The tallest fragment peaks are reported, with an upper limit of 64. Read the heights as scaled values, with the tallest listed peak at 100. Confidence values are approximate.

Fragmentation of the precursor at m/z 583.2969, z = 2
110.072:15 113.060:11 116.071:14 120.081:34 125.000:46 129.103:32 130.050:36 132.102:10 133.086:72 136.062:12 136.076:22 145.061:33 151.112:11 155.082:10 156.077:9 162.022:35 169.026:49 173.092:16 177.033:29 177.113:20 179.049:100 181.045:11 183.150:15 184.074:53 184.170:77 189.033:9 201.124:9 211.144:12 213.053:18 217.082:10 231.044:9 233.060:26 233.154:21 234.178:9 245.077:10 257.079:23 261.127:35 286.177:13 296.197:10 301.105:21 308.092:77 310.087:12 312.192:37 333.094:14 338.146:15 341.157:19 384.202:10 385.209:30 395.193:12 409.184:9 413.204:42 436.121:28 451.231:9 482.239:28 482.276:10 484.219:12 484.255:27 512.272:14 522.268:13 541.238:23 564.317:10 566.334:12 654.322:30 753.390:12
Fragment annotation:
110.07 → H immonium
341.16 → y3
385.21 → a4
395.19 → b4-H2O
413.20 → b4
512.27 → b5
541.24 → y5
654.32 → y6
753.39 → y7
Candidates, best first:
  (pyro)-QSTLVIAEHAN 90%
PTMs: cyclisation to pyroglutamate on the N-terminus
Theoretical neutral mass: 1164.5775 Da
Precursor mass error: +1.5 ppm
Organism: Mus musculus
Order not fixed by the main ion series: Q1-L4, A7-E8, H9-N11

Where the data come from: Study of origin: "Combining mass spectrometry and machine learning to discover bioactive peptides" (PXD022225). The sample derives from Mus musculus. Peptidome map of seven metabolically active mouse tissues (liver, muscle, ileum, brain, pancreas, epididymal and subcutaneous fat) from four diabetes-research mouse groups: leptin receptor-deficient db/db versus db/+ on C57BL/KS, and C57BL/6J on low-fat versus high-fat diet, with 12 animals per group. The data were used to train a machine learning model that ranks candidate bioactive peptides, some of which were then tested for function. No protease was used to prepare these peptides. Dissociation method: HCD.